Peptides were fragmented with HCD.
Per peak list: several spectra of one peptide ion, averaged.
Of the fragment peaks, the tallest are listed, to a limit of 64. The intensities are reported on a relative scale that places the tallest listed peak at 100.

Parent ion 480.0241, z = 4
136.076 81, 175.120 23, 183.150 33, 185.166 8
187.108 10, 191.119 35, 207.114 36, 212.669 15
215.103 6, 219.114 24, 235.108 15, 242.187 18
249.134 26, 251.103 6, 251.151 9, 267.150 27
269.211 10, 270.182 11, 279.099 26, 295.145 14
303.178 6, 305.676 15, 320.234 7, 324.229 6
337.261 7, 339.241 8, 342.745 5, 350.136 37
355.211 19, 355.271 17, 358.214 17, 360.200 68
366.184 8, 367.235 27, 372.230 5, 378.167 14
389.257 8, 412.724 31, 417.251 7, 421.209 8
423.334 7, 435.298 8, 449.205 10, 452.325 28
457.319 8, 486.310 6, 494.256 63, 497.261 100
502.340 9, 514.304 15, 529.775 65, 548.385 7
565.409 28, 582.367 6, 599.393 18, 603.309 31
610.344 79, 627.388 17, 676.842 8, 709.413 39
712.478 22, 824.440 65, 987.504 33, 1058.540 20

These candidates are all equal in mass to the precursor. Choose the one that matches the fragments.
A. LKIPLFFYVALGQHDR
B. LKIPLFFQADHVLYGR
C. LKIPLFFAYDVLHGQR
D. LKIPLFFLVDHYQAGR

It is C, LKIPLFFAYDVLHGQR.

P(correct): 99%
Annotation:
imm(Y)	136.076
y1	175.120
DV-CO internal	187.108
FA-CO internal	191.119
AY-CO internal	207.114
DV internal	215.103
FA internal	219.114
AY internal	235.108
b2	242.187
y4^2	249.134
YD-CO internal	251.103
LH internal	251.151
FF-CO internal	267.150
YD internal	279.099
FF internal	295.145
y2	303.178
y5^2	305.676
IPL internal	324.229
b3-H2O	337.261
KIP internal	339.241
AYD internal	350.136
y6^2	355.211
b3	355.271
PLF internal	358.214
y3	360.200
FFA internal	366.184
YDV internal	378.167
y7^2	412.724
b4-NH3	435.298
AYDV internal	449.205
b4	452.325
y8^2	494.256
y4	497.261
y9^2	529.775
b5-NH3	548.385
b5	565.409
y10^2	603.309
y5	610.344
y11^2	676.842
y6	709.413
b6	712.478
y7	824.440
y8	987.504
y9	1058.540